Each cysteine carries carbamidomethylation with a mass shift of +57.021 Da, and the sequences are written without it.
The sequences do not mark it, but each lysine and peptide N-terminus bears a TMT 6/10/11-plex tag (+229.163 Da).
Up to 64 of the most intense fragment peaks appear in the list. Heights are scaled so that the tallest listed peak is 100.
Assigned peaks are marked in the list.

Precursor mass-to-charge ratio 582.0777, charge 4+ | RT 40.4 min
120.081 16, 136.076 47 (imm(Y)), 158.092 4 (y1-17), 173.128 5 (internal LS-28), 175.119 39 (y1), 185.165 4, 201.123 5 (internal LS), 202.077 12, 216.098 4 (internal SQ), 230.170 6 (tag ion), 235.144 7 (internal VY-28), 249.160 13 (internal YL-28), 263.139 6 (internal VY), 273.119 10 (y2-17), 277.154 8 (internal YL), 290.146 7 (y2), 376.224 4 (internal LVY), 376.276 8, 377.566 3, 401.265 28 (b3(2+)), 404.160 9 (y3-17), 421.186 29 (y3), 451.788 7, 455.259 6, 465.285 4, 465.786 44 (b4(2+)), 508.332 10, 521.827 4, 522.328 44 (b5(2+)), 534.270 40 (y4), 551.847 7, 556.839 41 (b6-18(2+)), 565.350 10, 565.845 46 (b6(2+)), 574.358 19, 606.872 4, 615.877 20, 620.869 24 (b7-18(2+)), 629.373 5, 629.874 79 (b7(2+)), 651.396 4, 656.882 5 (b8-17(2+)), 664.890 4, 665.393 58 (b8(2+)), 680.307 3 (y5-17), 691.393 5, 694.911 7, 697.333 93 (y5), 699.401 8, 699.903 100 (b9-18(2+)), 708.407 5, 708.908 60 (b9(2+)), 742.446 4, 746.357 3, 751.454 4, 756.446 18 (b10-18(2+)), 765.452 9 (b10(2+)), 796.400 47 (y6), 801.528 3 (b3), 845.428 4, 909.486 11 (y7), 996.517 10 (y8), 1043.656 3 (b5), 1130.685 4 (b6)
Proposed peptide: KVDELSQASLVYLMDR (secure, 99%)
Mods: only the fixed ones; Elemental formula: C97[13C]8H175N23[15N]2O31S; Precursor error: +0.1 ppm; Explained intensity: 84%; Cleavages seen: 13 of 15; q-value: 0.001; Observed mass: 2324.282 Da; Residues the ladder does not order: K1-D3

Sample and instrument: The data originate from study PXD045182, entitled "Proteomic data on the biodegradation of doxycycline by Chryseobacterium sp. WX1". Sample: Chryseobacterium sp. P567. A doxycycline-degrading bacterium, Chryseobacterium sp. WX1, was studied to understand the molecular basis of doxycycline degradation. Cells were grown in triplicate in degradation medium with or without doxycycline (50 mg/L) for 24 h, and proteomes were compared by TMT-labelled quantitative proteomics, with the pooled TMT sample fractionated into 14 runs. Recorded for this sample: strain: WX1; material: cells; time: 24 h; medium: doxycycline degradation medium. The digesting enzyme was trypsin. Fragmentation: HCD; instrument: Orbitrap Exploris 480.